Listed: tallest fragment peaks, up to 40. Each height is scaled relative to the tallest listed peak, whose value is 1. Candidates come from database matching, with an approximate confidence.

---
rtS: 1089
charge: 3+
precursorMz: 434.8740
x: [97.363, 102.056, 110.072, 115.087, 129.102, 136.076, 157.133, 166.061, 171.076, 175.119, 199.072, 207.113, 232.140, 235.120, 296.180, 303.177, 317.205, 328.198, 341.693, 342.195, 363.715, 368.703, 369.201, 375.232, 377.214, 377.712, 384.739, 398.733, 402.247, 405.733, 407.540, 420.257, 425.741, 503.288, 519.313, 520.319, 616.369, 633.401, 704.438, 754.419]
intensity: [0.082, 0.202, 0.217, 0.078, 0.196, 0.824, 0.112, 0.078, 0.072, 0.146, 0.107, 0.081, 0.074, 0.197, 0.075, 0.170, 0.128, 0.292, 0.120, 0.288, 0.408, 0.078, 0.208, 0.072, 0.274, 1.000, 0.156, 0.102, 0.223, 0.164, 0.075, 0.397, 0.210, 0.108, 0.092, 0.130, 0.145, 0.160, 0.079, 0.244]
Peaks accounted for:
175.12  y1 +R
375.23  y3 +LS
503.29  y4 +Q
616.37  y5 +I
377.21  y6 2+ +H
405.73  y7 2+ +G
368.70  y6-NH3 2+
199.07  b2-H2O
102.06  a1
110.07  imm. H
Likeliest peptide: ESEM[+15.9949]GHIQLSR (99%)
Modified residues: oxidation on M4; Monoisotopic mass: 1301.6034 Da; Precursor mass error: -2.5 ppm; Explained intensity: 19%; Bond coverage: 6 of 10; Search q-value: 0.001; Species: Paracoccus denitrificans; Stretches of unproven order: E1-M4, L9-S10

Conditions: Source organism: Paracoccus denitrificans SD1. The study asks which enzymes let Paracoccus denitrificans grow on the PET monomer ethylene glycol. Label-free whole-cell proteomics compared cells grown on ethylene glycol with cells grown on glyoxylate, and also profiled laboratory-evolved strains grown on ethylene glycol. The sample: material: cells. Proteolysis: trypsin. Fragmentation was carried out by HCD, with Orbitrap Exploris 480 as the instrument.